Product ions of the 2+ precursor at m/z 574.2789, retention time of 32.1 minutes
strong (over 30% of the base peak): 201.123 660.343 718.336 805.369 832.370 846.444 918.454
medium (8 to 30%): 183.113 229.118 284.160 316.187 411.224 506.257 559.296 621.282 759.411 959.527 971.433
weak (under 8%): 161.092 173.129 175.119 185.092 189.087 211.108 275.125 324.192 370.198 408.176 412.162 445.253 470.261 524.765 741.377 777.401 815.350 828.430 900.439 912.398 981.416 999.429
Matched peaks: y3 +PSL 316.187, b2 +HH 275.125, b6 718.336, b7 +N 832.370, y2-18 201.123, b3-18 370.198, b7-17 815.350, b7-17(2+) 408.176, b8-17 912.398, b9-17 999.429
Possible identities:
  HHINTDNPSL - good
Modified residues: none
Chemical formula: C48H74N16O17
Precursor mass error: +1.3 ppm
Explained intensity: 32%
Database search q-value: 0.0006
Protein: Protein mono-ADP-ribosyltransferase PARP3 (PARP3, Q9Y6F1)
Location: 450-459
Organism: Homo sapiens
Observed mass: 1146.543 Da
Order not shown by the fragments: I3-D6, P8-L10
Looks chimeric with: STISVTNAQAR, charge 2, m/z 574.31; its peaks: y1 175.119, b2 189.087, y4 445.253, y5 559.296, y6 660.343, y7 759.411, y8 846.444, y9 959.527

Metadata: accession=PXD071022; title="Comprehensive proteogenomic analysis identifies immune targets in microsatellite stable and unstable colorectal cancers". The sample originates from Homo sapiens. No digest: the peptides were measured without adding a protease. What were the spectra measured on? Orbitrap Ascend.